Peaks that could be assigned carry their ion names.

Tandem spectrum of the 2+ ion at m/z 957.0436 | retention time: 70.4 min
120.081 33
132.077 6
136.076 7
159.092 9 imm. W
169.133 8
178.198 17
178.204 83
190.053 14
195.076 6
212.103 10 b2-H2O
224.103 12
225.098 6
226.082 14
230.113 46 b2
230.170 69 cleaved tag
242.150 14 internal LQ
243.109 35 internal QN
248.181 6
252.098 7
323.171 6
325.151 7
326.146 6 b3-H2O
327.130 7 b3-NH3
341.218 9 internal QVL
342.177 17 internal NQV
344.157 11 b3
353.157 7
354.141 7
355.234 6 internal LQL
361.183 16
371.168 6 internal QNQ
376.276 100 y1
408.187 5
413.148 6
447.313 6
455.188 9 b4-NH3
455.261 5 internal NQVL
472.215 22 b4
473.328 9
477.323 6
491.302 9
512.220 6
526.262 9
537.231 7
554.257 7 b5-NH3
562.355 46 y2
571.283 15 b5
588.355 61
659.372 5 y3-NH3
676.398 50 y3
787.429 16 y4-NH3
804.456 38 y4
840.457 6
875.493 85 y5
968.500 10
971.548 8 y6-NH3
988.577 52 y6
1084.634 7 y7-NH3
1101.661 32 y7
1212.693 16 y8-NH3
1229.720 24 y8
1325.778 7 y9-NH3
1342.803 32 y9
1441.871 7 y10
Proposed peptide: TQNQVLQLIAQNWK(tmt) (confidence 99%)
Mods: a TMT 6/10/11-plex tag on K14
Cleavages seen: 12 of 13
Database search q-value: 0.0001
From protein: C-type lectin domain family 4 member F (Clec4f, P70194)
Taxon: Mus musculus
Measured neutral mass: 1912.073 Da

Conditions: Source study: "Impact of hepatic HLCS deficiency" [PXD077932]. The sample derives from Mus musculus. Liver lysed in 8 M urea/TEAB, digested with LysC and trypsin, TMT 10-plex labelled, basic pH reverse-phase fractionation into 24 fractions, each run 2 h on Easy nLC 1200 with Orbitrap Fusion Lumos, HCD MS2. The sample: run type: fraction series; material: liver; genotype: Hlcs floxed; time: 24 h fasted; tmt mix: eGFP-injected control and iCre-injected Hlcs liver knockout; fraction: 10. Digestion was done with trypsin. Mass spectrometer Orbitrap Fusion Lumos, fragmentation HCD.